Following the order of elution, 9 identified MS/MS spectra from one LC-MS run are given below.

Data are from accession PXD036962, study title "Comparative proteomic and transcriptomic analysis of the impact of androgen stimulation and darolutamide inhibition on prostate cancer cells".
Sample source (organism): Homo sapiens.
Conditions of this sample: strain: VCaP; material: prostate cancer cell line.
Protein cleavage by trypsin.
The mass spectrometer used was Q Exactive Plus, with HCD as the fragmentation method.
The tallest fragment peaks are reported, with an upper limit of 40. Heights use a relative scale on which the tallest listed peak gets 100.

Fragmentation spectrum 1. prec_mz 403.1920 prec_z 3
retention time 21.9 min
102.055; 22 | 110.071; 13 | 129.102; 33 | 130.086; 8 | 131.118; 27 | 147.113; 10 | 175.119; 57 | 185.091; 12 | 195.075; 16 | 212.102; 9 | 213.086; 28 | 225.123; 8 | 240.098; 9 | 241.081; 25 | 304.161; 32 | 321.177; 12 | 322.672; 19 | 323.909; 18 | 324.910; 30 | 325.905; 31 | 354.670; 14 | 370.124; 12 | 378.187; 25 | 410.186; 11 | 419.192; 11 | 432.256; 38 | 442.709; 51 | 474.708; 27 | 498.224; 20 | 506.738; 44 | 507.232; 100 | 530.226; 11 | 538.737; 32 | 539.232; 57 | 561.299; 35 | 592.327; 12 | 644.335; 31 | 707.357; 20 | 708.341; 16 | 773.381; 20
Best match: IQEEM[Oxidation]EKER
Estimated confidence: 99%
PTMs: oxidation on M5 | Explained intensity: 41% | Cleavages seen: 6 of 8 | Protein's organism: Homo sapiens
Ion assignments:
102.055 immonium E
175.119 y1
225.123 b2-NH3
304.161 y2
322.672 y5-CH4SO++
354.670 y5++
410.186 y6-H2O++
419.192 y6++
432.256 y3
474.708 y7-H2O++
538.737 y8-H2O++
539.232 y8-NH3++
561.299 y4
644.335 y5-CH4SO
773.381 y6-CH4SO

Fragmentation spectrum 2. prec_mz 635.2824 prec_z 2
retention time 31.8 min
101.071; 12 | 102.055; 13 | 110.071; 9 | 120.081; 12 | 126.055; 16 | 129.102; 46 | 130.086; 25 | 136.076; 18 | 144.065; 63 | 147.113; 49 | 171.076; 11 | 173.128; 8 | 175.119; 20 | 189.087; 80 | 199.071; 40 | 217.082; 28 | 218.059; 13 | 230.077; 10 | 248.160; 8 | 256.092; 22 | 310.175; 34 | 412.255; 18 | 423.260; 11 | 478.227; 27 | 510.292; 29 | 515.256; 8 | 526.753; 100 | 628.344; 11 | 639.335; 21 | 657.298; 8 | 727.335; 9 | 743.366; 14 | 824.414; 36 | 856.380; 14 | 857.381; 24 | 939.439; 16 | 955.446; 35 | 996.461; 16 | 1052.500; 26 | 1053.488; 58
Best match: DTGGDGQESLYK
Estimated confidence: 99%
PTMs: none | Explained intensity: 56% | Cleavages seen: 9 of 11 | Protein's organism: Homo sapiens
Ion assignments:
101.071 immonium Q
102.055 immonium E
129.102 y1-H2O
130.086 y1-NH3
136.076 immonium Y
147.113 y1
189.087 a2
199.071 b2-H2O
217.082 b2
230.077 internal-GGD
256.092 b3-H2O
310.175 y2
423.260 y3
510.292 y4
639.335 y5
824.414 y7
939.439 y8
996.461 y9
1053.488 y10

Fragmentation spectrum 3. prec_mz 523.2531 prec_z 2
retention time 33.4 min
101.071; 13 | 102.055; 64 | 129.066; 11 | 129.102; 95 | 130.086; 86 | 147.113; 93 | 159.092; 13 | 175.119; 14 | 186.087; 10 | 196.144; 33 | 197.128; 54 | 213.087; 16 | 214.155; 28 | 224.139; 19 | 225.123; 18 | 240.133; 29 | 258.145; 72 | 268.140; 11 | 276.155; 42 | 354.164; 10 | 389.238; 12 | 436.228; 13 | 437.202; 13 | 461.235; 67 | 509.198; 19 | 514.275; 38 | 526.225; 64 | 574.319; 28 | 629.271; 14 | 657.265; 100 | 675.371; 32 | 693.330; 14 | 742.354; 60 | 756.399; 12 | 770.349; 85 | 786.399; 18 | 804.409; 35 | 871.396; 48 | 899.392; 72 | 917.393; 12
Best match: [Gln->pyro-Glu]-QREEMLEK
Estimated confidence: 99%
PTMs: cyclisation to pyroglutamate on the N-terminus | Explained intensity: 64% | Cleavages seen: 5 of 7 | Protein's organism: Homo sapiens
Ion assignments:
101.071 immonium Q
102.055 immonium E
129.102 y1-H2O
130.086 y1-NH3
147.113 y1
258.145 y2-H2O
268.140 b2
276.155 y2
389.238 y3
509.198 b4-NH3
526.225 b4
629.271 a5
657.265 b5
742.354 a6
770.349 b6
871.396 a7
899.392 b7
Likely also present: QLETLGQEK (2+), giving y4 461.235, y5 574.319, y6 675.371, y7 804.409

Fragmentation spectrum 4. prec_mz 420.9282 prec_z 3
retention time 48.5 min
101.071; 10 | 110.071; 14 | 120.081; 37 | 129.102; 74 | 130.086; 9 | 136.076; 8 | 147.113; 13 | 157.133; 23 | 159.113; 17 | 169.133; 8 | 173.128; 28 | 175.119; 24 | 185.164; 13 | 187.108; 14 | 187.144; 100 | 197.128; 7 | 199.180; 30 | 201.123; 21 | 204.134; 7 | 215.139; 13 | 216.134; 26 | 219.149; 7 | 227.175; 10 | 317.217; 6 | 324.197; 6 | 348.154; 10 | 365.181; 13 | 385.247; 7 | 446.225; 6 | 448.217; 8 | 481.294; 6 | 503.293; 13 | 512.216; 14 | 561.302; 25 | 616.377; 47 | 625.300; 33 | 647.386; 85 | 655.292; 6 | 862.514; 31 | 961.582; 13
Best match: VSIVSKPVLYR
Estimated confidence: 99%
PTMs: none | Explained intensity: 24% | Cleavages seen: 5 of 10 | Protein's organism: Homo sapiens
Ion assignments:
136.076 immonium Y
159.113 a2
175.119 y1
187.108 b2
324.197 y5++
481.294 y8++
647.386 y5
862.514 y7
961.582 y8

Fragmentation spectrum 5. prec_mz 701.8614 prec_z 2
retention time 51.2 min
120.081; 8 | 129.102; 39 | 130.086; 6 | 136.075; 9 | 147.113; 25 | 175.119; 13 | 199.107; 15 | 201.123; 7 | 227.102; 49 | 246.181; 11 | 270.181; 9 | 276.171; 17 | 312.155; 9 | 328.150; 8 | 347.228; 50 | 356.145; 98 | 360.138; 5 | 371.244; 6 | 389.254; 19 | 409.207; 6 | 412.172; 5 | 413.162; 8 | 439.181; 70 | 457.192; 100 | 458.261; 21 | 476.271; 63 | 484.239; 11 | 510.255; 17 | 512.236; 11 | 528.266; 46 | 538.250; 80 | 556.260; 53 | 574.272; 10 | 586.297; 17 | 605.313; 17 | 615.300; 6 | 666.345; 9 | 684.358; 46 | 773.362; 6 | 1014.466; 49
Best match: FKIPGSPPESMGR
Estimated confidence: 90%
PTMs: none | Explained intensity: 13% | Cleavages seen: 5 of 12 | Protein's organism: Homo sapiens
Ion assignments:
120.081 immonium F
175.119 y1
276.171 b2
371.244 b3-H2O
389.254 b3
586.297 b11++
773.362 y7
1014.466 y10

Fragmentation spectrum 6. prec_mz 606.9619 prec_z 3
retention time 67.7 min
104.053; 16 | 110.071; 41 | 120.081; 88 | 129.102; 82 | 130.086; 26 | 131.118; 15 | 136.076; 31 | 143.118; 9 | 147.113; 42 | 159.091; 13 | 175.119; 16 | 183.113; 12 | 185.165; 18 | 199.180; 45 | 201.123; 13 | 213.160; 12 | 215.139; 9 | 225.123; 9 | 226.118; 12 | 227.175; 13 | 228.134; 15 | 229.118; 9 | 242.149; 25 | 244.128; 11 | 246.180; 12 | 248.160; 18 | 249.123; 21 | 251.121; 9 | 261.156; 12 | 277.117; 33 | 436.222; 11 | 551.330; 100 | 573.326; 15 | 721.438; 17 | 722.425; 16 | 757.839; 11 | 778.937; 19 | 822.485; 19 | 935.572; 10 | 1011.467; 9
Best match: KDAGLWHGMFANVMNK
Estimated confidence: 90%
PTMs: none | Explained intensity: 41% | Cleavages seen: 4 of 15 | Protein's organism: Homo sapiens
Ion assignments:
104.053 immonium M
110.071 immonium H
120.081 immonium F
129.102 y1-H2O
130.086 y1-NH3
147.113 y1
159.091 immonium W
226.118 b2-H2O
242.149 internal-AGL
244.128 b2
261.156 y2
1011.467 y9

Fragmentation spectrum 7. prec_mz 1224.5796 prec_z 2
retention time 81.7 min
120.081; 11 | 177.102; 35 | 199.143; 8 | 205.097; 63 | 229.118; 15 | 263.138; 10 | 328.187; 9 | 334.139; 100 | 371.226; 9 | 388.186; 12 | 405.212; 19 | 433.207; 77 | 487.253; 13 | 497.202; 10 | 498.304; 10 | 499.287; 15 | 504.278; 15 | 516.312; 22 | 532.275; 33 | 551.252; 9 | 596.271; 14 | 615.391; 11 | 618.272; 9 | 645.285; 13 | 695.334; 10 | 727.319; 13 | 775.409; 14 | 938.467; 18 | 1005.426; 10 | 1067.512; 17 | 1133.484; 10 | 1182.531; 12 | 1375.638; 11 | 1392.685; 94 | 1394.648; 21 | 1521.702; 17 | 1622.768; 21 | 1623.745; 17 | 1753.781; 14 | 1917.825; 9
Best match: GFEVVYMTEPIDEYC[Carbamidomethyl]VQQLK
Estimated confidence: 99%
PTMs: carbamidomethylation on C15 | Explained intensity: 79% | Cleavages seen: 13 of 19
Ion assignments:
120.081 immonium F
177.102 a2
199.143 internal-VV
205.097 b2
229.118 internal-EV
263.138 internal-VY
328.187 internal-EVV
334.139 b3
371.226 y3-NH3
405.212 a4
433.207 b4
498.304 y4-H2O
499.287 y4-NH3
504.278 a5
516.312 y4
532.275 b5
618.272 internal-PIDEY
695.334 b6
775.409 y6
938.467 y7
1067.512 y8
1182.531 y9
1375.638 y11-NH3
1392.685 y11
1521.702 y12
1622.768 y13

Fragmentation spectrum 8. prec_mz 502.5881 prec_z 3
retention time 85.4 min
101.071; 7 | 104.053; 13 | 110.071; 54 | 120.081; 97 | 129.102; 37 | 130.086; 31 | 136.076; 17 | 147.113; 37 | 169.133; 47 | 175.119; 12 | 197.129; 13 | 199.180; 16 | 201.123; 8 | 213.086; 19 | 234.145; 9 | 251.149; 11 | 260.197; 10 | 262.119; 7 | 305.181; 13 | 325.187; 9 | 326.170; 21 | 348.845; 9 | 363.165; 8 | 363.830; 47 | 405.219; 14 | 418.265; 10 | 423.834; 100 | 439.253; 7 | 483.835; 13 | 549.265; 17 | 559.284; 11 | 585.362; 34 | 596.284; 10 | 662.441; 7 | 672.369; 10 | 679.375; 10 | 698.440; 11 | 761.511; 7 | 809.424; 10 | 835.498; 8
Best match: KSAFDMFNFLASK
Estimated confidence: 99%
PTMs: none | Explained intensity: 35% | Cleavages seen: 6 of 12 | Protein's organism: Homo sapiens
Ion assignments:
104.053 immonium M
120.081 immonium F
129.102 y1-H2O
130.086 y1-NH3
147.113 y1
201.123 y4-NH3++
234.145 y2
305.181 y3
418.265 y4
549.265 b5
679.375 y6
809.424 y7-NH3

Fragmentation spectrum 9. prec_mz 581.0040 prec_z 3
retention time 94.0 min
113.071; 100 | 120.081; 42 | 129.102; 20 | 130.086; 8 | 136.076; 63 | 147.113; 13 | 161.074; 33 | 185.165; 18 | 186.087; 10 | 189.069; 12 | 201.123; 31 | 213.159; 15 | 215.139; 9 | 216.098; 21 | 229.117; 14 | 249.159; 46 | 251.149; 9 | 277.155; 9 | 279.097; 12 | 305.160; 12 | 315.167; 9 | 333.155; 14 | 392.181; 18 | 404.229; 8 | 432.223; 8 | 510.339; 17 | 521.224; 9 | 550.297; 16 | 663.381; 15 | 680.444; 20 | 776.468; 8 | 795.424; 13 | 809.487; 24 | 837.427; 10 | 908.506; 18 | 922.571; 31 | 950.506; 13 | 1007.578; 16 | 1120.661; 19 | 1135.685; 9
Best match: IYDITNVLEGIHLIK
Estimated confidence: 99%
PTMs: none | Explained intensity: 36% | Cleavages seen: 8 of 14 | Protein's organism: Homo sapiens
Ion assignments:
129.102 y1-H2O
130.086 y1-NH3
136.076 immonium Y
147.113 y1
249.159 a2
277.155 b2
315.167 internal-TNV
392.181 b3
510.339 y4
680.444 y6
809.487 y7
922.571 y8
1135.685 y10
Likely also present: GMGGAFVLVLYDEIKK (3+), giving b2 189.069, y6 795.424, y7 908.506, y8 1007.578, y9 1120.661